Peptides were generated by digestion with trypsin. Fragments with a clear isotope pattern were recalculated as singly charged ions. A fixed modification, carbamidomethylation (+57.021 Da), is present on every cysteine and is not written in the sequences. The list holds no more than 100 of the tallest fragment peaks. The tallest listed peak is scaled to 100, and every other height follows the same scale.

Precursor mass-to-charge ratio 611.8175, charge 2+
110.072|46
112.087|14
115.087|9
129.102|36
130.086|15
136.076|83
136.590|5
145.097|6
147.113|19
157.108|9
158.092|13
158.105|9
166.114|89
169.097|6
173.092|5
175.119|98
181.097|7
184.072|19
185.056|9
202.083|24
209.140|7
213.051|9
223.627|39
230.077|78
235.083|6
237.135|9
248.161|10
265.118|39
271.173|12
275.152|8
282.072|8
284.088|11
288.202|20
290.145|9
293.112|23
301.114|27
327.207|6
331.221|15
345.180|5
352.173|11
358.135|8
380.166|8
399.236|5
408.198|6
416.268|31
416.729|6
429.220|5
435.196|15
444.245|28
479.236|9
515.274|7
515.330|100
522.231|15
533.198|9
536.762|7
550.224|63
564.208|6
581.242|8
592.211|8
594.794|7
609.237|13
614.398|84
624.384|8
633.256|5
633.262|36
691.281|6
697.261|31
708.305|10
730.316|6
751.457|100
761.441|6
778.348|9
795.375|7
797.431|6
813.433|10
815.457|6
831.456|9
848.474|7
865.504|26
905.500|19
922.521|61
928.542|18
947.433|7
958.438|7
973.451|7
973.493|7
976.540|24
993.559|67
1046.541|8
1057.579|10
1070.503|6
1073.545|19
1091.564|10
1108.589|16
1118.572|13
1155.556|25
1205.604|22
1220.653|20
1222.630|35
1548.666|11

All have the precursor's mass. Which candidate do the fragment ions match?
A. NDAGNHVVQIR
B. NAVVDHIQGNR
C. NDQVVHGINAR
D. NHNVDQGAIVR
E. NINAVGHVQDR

NDAGNHVVQIR, labeled A.

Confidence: 99%
Identified fragments: 515.330 y4 | 751.457 y6 | 175.119 y1 | 614.398 y5 | 230.077 b2 | 993.559 y9 | 922.521 y8 | 110.072 H immonium | 1222.630 precursor | 301.114 b3 | 865.504 y7 | 202.083 a2 | 976.540 y9-NH3 | 288.202 y2 | 905.500 y8-NH3 | 1108.589 y10 | 112.087 R-NH3 immonium | 158.092 y1-NH3 | 609.237 b6 | 271.173 y2-NH3 | 284.088 b3-NH3 | 1091.564 y10-NH3 | 708.305 b7 | 157.108 y1-H2O | 237.135 internal-HV | 213.051 b2-NH3 | 592.211 b6-NH3 | 581.242 a6 | 358.135 b4 | 380.166 internal-AGNH | 209.140 internal-HV-CO | 848.474 y7-NH3 | 408.198 internal-GNHV | 691.281 b7-NH3 | 399.236 y3-NH3